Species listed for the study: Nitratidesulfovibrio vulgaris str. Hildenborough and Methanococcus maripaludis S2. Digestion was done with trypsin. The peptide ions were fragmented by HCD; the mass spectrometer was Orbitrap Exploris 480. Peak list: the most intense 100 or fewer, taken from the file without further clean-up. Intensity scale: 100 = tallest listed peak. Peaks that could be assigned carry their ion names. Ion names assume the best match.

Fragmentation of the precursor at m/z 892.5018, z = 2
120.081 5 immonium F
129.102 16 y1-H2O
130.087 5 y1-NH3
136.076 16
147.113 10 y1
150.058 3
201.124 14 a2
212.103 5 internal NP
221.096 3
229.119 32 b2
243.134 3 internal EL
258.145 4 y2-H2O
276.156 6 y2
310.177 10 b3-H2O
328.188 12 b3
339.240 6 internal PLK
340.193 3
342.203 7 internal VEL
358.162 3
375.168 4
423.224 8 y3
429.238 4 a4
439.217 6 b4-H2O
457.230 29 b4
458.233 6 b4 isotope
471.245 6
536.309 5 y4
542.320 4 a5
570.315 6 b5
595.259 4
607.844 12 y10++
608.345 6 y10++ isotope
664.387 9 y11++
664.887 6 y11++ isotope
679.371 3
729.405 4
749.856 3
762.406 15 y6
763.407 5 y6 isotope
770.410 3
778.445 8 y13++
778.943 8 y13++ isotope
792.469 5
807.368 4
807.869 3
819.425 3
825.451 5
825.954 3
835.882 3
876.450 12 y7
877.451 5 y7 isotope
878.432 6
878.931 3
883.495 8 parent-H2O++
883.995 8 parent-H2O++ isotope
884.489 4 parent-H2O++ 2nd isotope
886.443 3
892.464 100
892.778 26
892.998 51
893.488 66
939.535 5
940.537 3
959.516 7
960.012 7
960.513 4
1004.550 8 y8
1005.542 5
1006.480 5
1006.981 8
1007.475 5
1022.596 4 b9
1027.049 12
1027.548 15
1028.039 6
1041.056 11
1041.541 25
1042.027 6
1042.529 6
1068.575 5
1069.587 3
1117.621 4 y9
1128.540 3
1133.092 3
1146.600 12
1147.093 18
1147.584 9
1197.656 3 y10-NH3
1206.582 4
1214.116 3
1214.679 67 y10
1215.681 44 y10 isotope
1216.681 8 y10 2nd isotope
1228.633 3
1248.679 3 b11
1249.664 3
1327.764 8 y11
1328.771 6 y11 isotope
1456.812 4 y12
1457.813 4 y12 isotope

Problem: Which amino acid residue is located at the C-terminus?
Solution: K = lysine.

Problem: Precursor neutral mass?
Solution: It is 1782.989 Da, since (m/z − 1.00728) × 2 gives that value.

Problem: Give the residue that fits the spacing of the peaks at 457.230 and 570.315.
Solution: That is a gap of 113.085, so it matches leucine or isoleucine (L/I) (residue mass 113.084).

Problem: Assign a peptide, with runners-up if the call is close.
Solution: EVVELPLKNPELFEK
Conf.: 99%

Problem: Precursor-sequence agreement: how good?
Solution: The error is +6.9 ppm relative to the theoretical m/z of 892.4957.

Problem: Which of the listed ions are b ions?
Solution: b2, b3, b4, b5, b9 and b11.